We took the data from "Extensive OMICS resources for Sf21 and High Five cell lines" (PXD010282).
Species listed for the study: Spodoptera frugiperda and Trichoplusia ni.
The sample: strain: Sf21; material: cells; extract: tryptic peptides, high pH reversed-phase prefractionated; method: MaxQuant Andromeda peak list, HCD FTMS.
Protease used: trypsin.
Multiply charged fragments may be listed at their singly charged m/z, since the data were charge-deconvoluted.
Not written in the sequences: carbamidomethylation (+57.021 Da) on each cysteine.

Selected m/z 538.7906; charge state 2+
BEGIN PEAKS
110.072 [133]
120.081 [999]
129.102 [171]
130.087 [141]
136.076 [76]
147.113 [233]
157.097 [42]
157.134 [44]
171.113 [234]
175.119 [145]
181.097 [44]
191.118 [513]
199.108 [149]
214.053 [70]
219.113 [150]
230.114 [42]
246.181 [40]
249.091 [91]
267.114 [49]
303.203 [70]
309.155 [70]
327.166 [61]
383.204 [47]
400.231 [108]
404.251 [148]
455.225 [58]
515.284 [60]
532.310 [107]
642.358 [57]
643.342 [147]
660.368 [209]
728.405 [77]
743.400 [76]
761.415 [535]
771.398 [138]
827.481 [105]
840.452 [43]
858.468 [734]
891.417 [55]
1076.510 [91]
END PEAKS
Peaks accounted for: y1 +K (147.113) | y2 +V (246.181) | y3 +G (303.203) | y4 +T (404.251) | y5 +Q (532.310) | y6 +Q (660.368) | y7 +T (761.415) | y8 +P (858.468) | b2 +FA (219.113) | y1-H2O (129.102) | y1-NH3 (130.087) | y5-NH3 (515.284) | y6-H2O (642.358) | y6-NH3 (643.342) | y7-H2O (743.400) | y8-H2O (840.452) | a2 (191.118) | int. GV (157.097) | int. PT-CO (171.113) | int. PT-H2O (181.097) | int. PT (199.108) | int. TQ (230.114) | int. PTQ-H2O (309.155) | int. PTQ (327.166) | int. PTQQ (455.225) | imm(F) (120.081)
First choice: FAPTQQTGVK (confidence 99%)
Modified residues: none
Chemical formula: C48H77N13O15
Bonds covered: 8 of 9
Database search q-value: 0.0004